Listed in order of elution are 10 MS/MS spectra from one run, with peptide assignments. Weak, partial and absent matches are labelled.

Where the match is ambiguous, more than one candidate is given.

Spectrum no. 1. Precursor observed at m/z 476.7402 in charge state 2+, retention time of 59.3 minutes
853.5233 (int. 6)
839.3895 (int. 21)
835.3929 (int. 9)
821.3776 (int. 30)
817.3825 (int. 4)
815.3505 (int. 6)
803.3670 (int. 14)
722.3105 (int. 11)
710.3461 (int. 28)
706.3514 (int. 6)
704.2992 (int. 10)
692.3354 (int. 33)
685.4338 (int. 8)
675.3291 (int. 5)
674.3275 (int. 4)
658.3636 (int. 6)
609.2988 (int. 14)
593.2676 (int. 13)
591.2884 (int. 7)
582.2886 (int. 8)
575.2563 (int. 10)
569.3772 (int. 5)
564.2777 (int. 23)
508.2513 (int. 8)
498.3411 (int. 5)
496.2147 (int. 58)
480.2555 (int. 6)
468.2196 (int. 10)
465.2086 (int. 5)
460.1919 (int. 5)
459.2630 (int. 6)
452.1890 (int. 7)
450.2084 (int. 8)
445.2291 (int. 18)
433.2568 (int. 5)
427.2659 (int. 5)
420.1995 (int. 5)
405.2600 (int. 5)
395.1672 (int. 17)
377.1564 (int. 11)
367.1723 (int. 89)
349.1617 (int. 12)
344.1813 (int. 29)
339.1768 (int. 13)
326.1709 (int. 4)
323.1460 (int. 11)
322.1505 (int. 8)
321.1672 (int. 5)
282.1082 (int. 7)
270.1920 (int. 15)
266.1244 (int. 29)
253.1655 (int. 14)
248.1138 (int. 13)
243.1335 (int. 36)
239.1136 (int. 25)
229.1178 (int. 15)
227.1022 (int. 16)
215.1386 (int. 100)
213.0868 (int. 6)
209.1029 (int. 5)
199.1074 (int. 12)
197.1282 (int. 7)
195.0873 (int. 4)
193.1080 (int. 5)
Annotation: internal TP (199.1074), internal AH (209.1029), a2 (215.1386), internal PE (227.1022), y2-H2O (229.1178), internal HT (239.1136), b2 (243.1335), internal GAH (266.1244), y3-H2O (326.1709), y3 (344.1813), internal GAHT (367.1723), internal EGAH (395.1672), y8(2+) (420.1995), y4 (445.2291), internal HTPE (465.2086), a5 (480.2555), b5 (508.2513), y5-H2O (564.2777), y5 (582.2886), b6-H2O (591.2884), b6 (609.2988), y7-H2O (692.3354), b7 (706.3514), y7 (710.3461), b8-H2O (817.3825), y8-H2O (821.3776), b8 (835.3929), y8 (839.3895)
Proposed peptide: IEGAHTPEV
Probability: 99%
Precursor error: -0.3 ppm
Explained intensity: 64%
Protein match: magnesium chelatase (bchH-1, Q8KB39)
Protein positions: 1270-1278
Protein's organism: Chlorobaculum tepidum

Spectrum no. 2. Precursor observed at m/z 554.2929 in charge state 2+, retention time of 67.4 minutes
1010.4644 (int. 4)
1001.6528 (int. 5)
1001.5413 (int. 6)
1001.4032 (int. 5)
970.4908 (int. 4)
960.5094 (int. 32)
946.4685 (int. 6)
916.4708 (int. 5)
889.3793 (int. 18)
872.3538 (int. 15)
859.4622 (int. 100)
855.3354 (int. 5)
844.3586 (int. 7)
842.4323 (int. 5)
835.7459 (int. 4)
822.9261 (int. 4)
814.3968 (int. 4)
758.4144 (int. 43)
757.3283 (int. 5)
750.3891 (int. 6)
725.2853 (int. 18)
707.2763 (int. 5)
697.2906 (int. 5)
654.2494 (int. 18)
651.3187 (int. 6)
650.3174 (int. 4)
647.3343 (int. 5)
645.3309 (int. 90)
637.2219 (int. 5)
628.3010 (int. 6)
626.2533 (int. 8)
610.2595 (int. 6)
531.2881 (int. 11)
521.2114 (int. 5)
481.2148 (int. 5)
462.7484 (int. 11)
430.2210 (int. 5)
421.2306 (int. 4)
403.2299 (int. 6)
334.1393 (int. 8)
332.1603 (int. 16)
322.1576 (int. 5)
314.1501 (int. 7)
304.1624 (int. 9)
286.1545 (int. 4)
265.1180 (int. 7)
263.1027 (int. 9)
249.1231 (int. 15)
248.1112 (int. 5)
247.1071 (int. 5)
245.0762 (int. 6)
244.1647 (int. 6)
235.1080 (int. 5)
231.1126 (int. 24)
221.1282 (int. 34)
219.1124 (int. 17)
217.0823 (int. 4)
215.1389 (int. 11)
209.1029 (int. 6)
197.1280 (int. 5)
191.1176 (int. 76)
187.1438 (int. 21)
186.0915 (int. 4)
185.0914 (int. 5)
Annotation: internal TI-CO (187.1438), internal TI-H2O (197.1280), internal TI (215.1389), a2 (221.1282), b2-H2O (231.1126), b2 (249.1231), y2 (304.1624), b3-H2O (332.1603), y3 (403.2299), y7-H2O(2+) (421.2306), y4 (531.2881), y5-NH3 (628.3010), y5 (645.3309), y6 (758.4144), y7-NH3 (842.4323), y7 (859.4622), y8 (960.5094)
Proposed peptide: FTTINQVER
Probability: 99%
Precursor error: -0.7 ppm
Explained intensity: 53%
Protein match: Ribonuclease G (cafA, Q8KAA6)
Protein positions: 476-484
Protein's organism: Chlorobaculum tepidum

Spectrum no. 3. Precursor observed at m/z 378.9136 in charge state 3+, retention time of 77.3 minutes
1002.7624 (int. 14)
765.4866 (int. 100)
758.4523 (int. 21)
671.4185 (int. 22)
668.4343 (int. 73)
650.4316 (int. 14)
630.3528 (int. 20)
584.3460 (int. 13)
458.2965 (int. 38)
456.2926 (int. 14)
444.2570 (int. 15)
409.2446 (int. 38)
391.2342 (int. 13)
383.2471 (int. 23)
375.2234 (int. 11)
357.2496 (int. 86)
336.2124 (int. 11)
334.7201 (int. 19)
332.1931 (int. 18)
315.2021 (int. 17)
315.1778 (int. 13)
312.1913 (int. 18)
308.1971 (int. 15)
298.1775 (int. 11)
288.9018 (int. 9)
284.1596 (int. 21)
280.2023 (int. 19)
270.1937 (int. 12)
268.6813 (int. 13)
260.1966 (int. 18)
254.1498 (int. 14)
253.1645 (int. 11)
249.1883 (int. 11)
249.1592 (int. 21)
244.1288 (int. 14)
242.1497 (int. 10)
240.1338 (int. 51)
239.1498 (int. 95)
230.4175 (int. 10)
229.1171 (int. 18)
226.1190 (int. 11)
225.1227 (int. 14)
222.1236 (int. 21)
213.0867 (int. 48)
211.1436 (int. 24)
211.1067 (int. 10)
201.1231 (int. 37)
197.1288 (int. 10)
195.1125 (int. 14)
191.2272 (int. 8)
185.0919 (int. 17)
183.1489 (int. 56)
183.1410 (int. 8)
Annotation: b2-NH3 (225.1227), b2 (242.1497), y2 (260.1966), internal PPI (308.1971), internal PIT (312.1913), y6(2+) (334.7201), y3 (357.2496), y7(2+) (383.2471), internal PPIT (409.2446), y4 (458.2965), y6 (668.4343), y7 (765.4866)
Proposed peptide: IQKPPITPIK
Probability: 99%
Precursor error: +1.5 ppm
Explained intensity: 36%
Protein match: Peptidase, M16 family (CT1548, Q8KC77)
Protein positions: 486-495
Protein's organism: Chlorobaculum tepidum

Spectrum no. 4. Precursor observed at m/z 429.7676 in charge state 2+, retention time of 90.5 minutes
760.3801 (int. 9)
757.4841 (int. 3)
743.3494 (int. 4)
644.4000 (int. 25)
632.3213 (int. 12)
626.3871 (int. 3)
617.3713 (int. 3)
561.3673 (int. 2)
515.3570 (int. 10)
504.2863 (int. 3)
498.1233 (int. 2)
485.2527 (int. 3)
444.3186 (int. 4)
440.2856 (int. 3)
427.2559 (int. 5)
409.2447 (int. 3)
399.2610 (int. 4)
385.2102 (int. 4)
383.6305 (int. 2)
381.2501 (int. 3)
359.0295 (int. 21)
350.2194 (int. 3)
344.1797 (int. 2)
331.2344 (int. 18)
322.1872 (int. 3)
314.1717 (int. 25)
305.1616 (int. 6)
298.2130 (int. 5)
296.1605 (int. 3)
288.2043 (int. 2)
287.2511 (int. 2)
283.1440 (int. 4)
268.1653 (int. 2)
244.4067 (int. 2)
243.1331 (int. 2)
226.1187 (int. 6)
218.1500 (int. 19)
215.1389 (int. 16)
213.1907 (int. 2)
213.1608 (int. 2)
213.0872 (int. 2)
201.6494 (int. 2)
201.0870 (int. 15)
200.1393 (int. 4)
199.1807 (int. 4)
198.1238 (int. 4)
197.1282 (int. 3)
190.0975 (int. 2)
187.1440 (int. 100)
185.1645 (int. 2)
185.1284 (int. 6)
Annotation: internal AI (185.1284), a2 (187.1440), b2-H2O (197.1282), y2-H2O (200.1393), internal EA (201.0870), b2 (215.1389), y2 (218.1500), internal LE (243.1331), internal LEA-H2O (296.1605), internal AII (298.2130), internal LEA (314.1717), y3 (331.2344), b3 (344.1797), internal LEAI (427.2559), y4 (444.3186), y5 (515.3570), y6-H2O (626.3871), y6 (644.4000), y7 (757.4841)
Proposed peptide: TLEAIIAK
Probability: 99%
Precursor error: -1.8 ppm
Explained intensity: 67%
Protein match: Chemotaxis methyl-accepting receptor HlyB-like 4HB MCP domain-containing protein (CT1401, Q8KCL4)
Protein positions: 100-107
Protein's organism: Chlorobaculum tepidum

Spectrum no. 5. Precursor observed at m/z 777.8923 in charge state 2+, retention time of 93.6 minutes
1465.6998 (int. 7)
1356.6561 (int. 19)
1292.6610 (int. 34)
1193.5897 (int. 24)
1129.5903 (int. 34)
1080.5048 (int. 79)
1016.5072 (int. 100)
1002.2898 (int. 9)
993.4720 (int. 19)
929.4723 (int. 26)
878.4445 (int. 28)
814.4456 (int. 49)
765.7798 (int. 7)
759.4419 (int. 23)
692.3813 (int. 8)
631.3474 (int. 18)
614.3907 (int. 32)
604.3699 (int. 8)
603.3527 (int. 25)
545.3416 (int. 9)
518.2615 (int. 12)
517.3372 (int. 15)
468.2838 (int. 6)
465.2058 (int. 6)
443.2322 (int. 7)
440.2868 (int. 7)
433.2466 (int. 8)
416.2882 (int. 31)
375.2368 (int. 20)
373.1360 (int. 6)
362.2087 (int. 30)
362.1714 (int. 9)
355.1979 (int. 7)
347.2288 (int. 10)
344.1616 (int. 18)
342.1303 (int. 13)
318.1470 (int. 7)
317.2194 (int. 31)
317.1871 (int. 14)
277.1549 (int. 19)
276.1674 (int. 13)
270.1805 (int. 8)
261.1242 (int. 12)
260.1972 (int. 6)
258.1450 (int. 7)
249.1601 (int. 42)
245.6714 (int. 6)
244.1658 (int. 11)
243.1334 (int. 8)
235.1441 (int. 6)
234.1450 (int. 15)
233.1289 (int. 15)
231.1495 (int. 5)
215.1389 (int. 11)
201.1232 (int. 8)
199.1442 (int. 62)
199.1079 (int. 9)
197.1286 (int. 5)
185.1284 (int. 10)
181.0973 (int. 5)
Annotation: b2 (199.1442), internal AVV (270.1805), y2 (276.1674), internal M[Oxidation]AV (318.1470), b3 (362.2087), y3 (375.2368), y5 (545.3416), y6 (692.3813), y8-CH4SO (814.4456), y8 (878.4445), y9-CH4SO (929.4723), y9 (993.4720), y10-CH4SO (1016.5072), y10 (1080.5048), y11-CH4SO (1129.5903), y11 (1193.5897), y12-CH4SO (1292.6610), y12 (1356.6561)
Proposed peptide: VVYLSDGEM[Oxidation]AVVTR
Probability: 99%
Precursor error: -3.8 ppm
Explained intensity: 52%
Protein match: Glutamine--fructose-6-phosphate aminotransferase [isomerizing] (glmS, Q8KG38)
Protein positions: 209-222
Protein's organism: Chlorobaculum tepidum

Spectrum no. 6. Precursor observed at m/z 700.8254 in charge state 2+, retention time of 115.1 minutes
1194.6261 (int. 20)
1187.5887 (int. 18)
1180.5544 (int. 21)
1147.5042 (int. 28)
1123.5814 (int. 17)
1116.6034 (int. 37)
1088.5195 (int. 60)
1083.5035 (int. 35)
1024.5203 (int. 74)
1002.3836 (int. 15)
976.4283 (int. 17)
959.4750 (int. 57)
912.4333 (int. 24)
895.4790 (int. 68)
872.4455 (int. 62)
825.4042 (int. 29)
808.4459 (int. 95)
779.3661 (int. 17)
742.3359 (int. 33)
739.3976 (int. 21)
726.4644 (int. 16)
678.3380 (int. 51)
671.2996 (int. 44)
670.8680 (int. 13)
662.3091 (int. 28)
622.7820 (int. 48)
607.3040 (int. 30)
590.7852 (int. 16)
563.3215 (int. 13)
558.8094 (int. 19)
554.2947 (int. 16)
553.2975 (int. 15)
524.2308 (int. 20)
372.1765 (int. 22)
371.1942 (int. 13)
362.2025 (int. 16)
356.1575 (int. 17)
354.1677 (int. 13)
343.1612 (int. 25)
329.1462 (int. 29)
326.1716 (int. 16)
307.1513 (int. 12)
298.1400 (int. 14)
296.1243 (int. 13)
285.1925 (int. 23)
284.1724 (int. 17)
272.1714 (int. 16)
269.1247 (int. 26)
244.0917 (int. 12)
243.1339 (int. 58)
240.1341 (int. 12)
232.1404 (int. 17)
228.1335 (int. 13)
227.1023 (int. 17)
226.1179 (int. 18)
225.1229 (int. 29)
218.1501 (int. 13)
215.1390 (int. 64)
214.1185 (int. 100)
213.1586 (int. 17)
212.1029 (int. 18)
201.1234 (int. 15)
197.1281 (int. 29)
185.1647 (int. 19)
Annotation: y4 (524.2308), y11-CH4SO(2+) (590.7852), y5-CH4SO (607.3040), y11(2+) (622.7820), y5 (671.2996), y6-CH4SO (678.3380), y6 (742.3359), y7-CH4SO (825.4042), y8-CH4SO (912.4333), y8 (976.4283), y10-CH4SO (1083.5035), y10 (1147.5042), y11-CH4SO (1180.5544)
Proposed peptide: GVPGNSFAFAM[Oxidation]MR
Probability: 50%
Alternative assignments: GVPGNSFAFAMM[Oxidation]R, probability 40%
Too few site-determining ions to place the modification firmly.
Protein match: Endonuclease MutS2 (mutS2, Q8KFJ2)
Protein positions: 492-504
Protein's organism: Chlorobaculum tepidum
Probably co-isolated: AAAVESPLGWM[Oxidation]PR [z=2] - b3 (214.1185), y2 (272.1714), y5 (662.3091), b8 (739.3976), y7 (872.4455), y8 (959.4750), y9 (1088.5195), y10 (1187.5887)

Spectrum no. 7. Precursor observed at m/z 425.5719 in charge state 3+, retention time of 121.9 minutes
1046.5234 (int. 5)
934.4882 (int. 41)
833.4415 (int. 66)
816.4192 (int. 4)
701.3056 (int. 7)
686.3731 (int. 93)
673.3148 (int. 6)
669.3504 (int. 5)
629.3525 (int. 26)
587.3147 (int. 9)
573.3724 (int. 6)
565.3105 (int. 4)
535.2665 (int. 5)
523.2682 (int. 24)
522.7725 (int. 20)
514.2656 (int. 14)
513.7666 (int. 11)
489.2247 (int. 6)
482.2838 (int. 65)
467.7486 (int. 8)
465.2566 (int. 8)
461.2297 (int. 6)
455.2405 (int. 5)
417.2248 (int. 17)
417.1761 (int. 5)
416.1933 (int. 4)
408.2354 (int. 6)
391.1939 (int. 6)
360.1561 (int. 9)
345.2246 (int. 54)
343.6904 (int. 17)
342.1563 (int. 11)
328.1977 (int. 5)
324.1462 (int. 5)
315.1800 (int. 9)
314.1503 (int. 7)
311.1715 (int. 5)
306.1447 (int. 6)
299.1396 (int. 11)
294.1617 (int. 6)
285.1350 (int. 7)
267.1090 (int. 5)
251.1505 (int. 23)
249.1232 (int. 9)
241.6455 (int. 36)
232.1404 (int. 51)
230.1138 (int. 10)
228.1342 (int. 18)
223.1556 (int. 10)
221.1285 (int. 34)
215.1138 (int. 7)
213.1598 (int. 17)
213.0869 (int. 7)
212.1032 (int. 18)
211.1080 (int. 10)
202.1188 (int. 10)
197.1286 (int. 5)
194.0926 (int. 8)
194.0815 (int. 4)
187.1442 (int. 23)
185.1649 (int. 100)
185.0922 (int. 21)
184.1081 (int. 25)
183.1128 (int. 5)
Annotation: a2 (185.1649), internal QT-CO (202.1188), internal QT-H2O (212.1032), b2 (213.1598), y2-NH3 (215.1138), internal TF-CO (221.1285), internal HL-CO (223.1556), internal VQ (228.1342), internal QT (230.1138), y2 (232.1404), y4(2+) (241.6455), internal TF (249.1232), internal HL (251.1505), internal FH (285.1350), internal TFG (306.1447), y5(2+) (315.1800), y3-NH3 (328.1977), internal GFH (342.1563), y6(2+) (343.6904), y3 (345.2246), y7(2+) (417.2248), internal GFHL (455.2405), y4-NH3 (465.2566), y8(2+) (467.7486), y4 (482.2838), internal FGFH (489.2247), y9-H2O(2+) (522.7725), y9-NH3(2+) (523.2682), y5 (629.3525), y6-NH3 (669.3504), y6 (686.3731), y7-NH3 (816.4192), y7 (833.4415), y8 (934.4882)
Proposed peptide: IVQTFGFHLGR
Probability: 99%
Precursor error: +0.6 ppm
Explained intensity: 77%
Protein match: Phosphoenolpyruvate carboxylase (ppc, Q8KBZ2)
Protein positions: 385-395
Protein's organism: Chlorobaculum tepidum

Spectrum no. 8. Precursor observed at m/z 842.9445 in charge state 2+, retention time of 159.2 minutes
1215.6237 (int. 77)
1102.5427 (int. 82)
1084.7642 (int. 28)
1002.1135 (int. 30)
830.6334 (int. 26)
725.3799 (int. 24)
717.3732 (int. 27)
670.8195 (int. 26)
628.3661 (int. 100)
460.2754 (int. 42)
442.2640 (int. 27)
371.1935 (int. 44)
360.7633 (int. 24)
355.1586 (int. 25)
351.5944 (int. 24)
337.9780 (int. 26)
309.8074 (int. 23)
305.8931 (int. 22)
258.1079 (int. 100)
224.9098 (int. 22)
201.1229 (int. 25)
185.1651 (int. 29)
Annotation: b3 (258.1079), internal DPAA (355.1586), b4 (371.1935), y4-H2O (442.2640), y4 (460.2754), y6 (628.3661), y7-H2O (725.3799), y10 (1102.5427), y11 (1215.6237)
Proposed peptide: GAEIVIMDIDPAALEK
Probability: 90%
Precursor error: -0.5 ppm
Explained intensity: 61%
Protein match: Oxidoreductase, short-chain dehydrogenase/reductase family (CT1774, Q8KBL2)
Protein positions: 469-484
Protein's organism: Chlorobaculum tepidum

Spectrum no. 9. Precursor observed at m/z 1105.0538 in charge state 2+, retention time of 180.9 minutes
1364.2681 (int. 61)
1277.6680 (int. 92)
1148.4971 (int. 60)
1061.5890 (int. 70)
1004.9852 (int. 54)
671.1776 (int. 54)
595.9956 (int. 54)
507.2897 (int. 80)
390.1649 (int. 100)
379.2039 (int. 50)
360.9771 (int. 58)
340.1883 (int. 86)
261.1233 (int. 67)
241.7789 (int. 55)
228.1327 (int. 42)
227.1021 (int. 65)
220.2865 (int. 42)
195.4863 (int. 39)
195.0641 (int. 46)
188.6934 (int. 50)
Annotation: b2 (261.1233), b3 (390.1649), y5 (507.2897), y10 (1061.5890), b10 (1148.4971), y12 (1277.6680)
Proposed peptide: YPEINSEVTDLLNDVAFAAK
Probability: 90%
Precursor error: -0.9 ppm
Explained intensity: 38%
Protein match: Fructose-1,6-bisphosphatase class 1 (fbp, Q8KFG8)
Protein positions: 18-37
Protein's organism: Chlorobaculum tepidum

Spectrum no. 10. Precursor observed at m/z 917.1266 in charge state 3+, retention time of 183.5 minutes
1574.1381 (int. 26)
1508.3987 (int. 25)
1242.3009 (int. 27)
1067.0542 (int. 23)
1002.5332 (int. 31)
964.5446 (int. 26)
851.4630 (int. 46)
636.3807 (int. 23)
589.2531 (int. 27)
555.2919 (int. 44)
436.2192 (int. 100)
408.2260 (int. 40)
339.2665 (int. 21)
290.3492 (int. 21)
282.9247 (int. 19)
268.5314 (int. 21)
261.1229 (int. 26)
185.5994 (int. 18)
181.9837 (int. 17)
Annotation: a5 (408.2260), b5 (436.2192), y5 (636.3807), y7 (851.4630), y8 (964.5446), y18(2+) (1002.5332)
Proposed peptide: [Gln->pyro-Glu]-QIGPGFYPSLPSENDSILSQFQTLK
Probability: 60%
Alternative assignments: something else, probability 40%

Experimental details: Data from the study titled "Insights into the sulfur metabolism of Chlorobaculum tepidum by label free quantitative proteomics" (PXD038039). In terms of species, the sample is from Chlorobaculum tepidum TLS. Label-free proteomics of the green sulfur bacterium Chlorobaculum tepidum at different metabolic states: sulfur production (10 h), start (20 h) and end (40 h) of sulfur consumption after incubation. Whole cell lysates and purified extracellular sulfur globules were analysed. Lysis in S-TRAP buffer, TCEP/IAA, S-TRAP digestion, C18 desalting; nanoLC (C18, 45 min gradient for globules, 180 min for cells) on Orbitrap Fusion Lumos, DDA, HCD. Sample details: material: whole cell lysate; time: 40 hours post incubation. Digestion protease: trypsin. Fragmentation technique: HCD.